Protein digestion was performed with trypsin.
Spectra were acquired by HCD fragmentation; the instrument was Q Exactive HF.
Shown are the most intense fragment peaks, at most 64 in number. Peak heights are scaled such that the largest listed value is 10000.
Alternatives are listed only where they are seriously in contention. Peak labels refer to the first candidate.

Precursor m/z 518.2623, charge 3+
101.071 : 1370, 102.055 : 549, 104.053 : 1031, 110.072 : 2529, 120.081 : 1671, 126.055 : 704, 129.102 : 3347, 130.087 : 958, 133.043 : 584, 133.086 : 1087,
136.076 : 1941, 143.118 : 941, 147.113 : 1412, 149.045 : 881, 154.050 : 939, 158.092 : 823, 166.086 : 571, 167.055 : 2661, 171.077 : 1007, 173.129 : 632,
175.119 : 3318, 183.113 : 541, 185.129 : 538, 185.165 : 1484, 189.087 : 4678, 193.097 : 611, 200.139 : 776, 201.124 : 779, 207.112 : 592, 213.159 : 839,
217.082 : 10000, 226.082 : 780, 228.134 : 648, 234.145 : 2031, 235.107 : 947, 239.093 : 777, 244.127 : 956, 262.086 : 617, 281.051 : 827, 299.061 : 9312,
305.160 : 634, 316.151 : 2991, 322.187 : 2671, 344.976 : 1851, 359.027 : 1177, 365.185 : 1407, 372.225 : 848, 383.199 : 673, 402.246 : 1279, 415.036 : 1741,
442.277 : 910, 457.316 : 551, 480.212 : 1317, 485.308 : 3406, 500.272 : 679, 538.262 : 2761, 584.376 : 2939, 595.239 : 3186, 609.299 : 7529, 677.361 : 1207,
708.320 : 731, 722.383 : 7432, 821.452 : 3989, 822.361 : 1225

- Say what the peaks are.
  - 485.308: b5
- 129.102: y1-H2O
- 595.239: y5
- 584.376: b6
- 234.145: y2
- 147.113: y1
- 365.185: y3
- 480.212: y4
- 822.361: y7
- 104.053: M immonium
- 130.087: y1-NH3
- 372.225: b4
- 708.320: y6
- 457.316: a5

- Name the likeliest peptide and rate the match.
  KTAALVM[Oxidation]NIDDMSK, high, 99%

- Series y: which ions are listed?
  y1, y2, y3, y4, y5, y6 and y7.